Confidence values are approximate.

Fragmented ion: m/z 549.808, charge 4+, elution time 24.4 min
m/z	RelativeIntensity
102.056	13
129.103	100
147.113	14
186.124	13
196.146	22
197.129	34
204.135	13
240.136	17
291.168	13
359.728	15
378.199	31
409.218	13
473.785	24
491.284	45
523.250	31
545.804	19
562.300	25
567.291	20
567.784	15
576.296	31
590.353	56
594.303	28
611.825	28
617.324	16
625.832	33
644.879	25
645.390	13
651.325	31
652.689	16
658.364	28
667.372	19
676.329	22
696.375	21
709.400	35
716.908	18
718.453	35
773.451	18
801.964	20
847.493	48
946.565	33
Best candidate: not identified
Neutral mass: 2195.203 Da

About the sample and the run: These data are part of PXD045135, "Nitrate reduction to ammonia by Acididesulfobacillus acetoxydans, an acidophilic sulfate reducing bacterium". The origin of the sample is Acididesulfobacillus acetoxydans. Sample details: strain: DSM 29876; material: cells; medium: anoxic basal medium with glycerol and yeast extract; time: mid-exponential phase; treatment: nitrate as electron acceptor (20 mM nitrate). Proteins were proteolysed with trypsin. Instrument: Orbitrap Exploris 480; fragmentation: HCD.